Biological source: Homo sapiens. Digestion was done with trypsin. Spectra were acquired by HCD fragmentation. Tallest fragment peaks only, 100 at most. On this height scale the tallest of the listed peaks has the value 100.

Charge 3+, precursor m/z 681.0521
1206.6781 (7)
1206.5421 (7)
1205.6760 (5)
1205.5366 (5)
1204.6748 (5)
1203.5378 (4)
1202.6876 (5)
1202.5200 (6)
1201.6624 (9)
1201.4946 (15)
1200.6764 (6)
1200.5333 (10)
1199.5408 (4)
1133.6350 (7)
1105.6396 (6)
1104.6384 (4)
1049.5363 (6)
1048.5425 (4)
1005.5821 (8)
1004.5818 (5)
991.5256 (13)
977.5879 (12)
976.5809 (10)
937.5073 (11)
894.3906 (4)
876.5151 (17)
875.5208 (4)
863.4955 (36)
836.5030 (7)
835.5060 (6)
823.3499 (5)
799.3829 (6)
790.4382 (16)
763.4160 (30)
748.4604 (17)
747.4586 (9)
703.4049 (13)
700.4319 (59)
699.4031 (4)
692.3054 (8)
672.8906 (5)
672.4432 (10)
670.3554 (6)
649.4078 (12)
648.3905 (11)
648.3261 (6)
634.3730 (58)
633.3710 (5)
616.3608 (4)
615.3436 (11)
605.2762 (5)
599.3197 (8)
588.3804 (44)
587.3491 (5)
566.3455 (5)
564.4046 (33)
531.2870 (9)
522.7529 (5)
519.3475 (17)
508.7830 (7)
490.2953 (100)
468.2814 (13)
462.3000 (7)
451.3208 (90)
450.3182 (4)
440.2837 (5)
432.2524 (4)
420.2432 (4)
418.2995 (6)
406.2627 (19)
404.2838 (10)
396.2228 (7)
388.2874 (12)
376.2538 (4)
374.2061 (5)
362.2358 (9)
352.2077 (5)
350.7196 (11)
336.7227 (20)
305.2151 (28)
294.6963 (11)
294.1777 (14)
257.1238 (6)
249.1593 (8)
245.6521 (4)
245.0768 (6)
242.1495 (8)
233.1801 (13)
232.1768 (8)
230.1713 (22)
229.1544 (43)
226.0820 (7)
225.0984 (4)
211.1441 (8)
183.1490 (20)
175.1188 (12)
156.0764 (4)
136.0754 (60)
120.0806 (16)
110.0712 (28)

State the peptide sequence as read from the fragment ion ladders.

The precursor's neutral mass is 2040.134 Da, given m/z 681.0521 and charge 3+.

The y series is read from the C-terminus and starts from water plus a proton (19.018):
y1 451.3208: +432.3030 = K(+304.21)
y2 588.3804: +137.0596 = H
y3 703.4049: +115.0245 = perhaps D
y4 790.4382: +87.0333 = S
y5 937.5073: +147.0691 = F
Remainder from the last y ion to MH+: 1103.63 = an open gap

b series from the N-terminal end, starting value H+ (1.007):
b1 362.2358: +361.2285 = G with the terminal +304.21
b2 490.2953: +128.0595 = Q
b3 587.3491: +97.0538 = P
b4 700.4319: +113.0828 = L/I
b5 863.4955: +163.0636 = Y
b6 976.5809: +113.0854 = L/I
b7 1104.6384: +128.0575 = Q

Partial sequence: [+304.2071]-GQPLYLQFS<115.0245>HK[+304.2071]. L stands for leucine or isoleucine, which have the same mass.

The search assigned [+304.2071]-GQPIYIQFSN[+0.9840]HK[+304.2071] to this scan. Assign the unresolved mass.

Gap 115.0245 -> N[+0.9840] (115.027)
Peptide mass: 2040.129 Da (calculated).

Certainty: 99%
Peak labels:
b2 490.2953
y1 451.3208
immonium Y 136.0754
b4 700.4319
y2 588.3804
b5 863.4955
immonium H 110.0712
cleaved tag 305.2151
immonium F 120.0806
y4 790.4382
y3 703.4049
b6 13C 977.5879
y2++ 294.6963
y5 937.5073
b6 976.5809
b1 362.2358
a2 462.3000
a5 835.5060
int PIY 374.2061
y3++ 352.2077
b3 587.3491
y6-NH3 1048.5425
b7 1104.6384